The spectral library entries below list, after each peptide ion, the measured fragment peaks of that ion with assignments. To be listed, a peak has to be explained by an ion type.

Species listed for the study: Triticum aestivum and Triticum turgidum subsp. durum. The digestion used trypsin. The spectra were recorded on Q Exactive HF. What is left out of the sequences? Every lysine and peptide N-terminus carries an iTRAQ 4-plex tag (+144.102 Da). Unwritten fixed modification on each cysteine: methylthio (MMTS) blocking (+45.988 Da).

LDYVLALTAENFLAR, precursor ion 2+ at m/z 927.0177
120.0803[4] (imm F)
136.0755[6] (imm Y)
145.1086[22] (tag ion)
158.0924[3] (y1-NH3)
175.1186[13] (y1)
230.2010[3] (a1)
258.1940[7] (b1)
373.2193[60] (b2)
508.2888[23] (a3)
536.2822[61] (b3)
607.3541[13] (a4)
620.3490[11] (y5)
635.3516[63] (b4)
748.4337[24] (b5)
819.4743[18] (b6)
921.4768[44] (y8)
1034.5594[49] (y9)
1105.5927[79] (y10)
1218.6851[100] (y11)
1317.7489[18] (y12)
1480.7971[15] (y13)
1595.8354[16] (y14)
Match confidence: 0.99

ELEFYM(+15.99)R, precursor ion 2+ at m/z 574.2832
120.0800[28] (imm F)
136.0752[61] (imm Y)
145.1087[100] (tag ion)
158.0919[19] (y1-NH3)
175.1185[85] (y1)
246.1565[51] (a1)
274.1516[54] (b1)
387.2311[20] (b2)
516.2771[50] (b3)
568.2862[44] (y4-CH4SO)
663.3380[45] (b4)
874.3981[24] (y6)
Match confidence: 0.98

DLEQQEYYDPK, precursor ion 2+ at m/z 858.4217
145.1095[8] (tag ion)
260.1357[15] (b1)
291.2143[10] (y1)
388.2663[100] (y2)
502.2614[14] (b3)
630.3204[9] (b4)
758.3791[6] (b5)
887.4261[9] (b6)
1328.5646[27] (b9)
Match confidence: 0.99